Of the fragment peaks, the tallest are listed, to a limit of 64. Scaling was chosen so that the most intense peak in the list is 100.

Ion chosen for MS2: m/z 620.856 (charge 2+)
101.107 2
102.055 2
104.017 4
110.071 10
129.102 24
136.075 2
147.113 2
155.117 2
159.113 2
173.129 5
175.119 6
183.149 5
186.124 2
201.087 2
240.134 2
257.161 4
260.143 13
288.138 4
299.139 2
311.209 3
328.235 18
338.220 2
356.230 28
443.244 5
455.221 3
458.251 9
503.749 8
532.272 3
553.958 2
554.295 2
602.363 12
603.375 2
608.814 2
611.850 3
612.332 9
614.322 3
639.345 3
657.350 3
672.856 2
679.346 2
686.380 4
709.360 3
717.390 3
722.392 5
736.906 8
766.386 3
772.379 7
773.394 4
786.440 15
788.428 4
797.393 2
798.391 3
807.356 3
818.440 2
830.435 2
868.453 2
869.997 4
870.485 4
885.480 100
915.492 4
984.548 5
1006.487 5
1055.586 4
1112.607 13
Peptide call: KGAVPADAGSLVR 99%
Modified residues: none; Calculated mass: 1239.6935 Da; Residues the ladder does not order: A8-V12
Matched peaks:
y1 +R: 175.12
y6: 602.36
y7 +D: 717.39
y8 +A: 788.43
y9 +P: 885.48
y9++: 443.24
y10 +V: 984.55
y11 +A: 1055.59
y12 +G: 1112.61
b2 +KG: 186.12
b3 +A: 257.16
b4 +V: 356.23
b7 +PAD: 639.35
y9-NH3: 868.45
b3-NH3: 240.13
b4-H2O: 338.22
a1: 101.11
a4: 328.24
prec-H2O++: 611.85

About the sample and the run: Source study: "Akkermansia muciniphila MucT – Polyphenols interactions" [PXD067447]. Material from Akkermansia muciniphila ATCC BAA-835 was analysed. Sample details: strain: MucT (ATCC BAA-835); material: cells; medium: basal medium; treatment: vehicle control; time: 21 h. Enzyme used for proteolysis: trypsin. The spectra come from Orbitrap Exploris 480, and fragmentation was by HCD.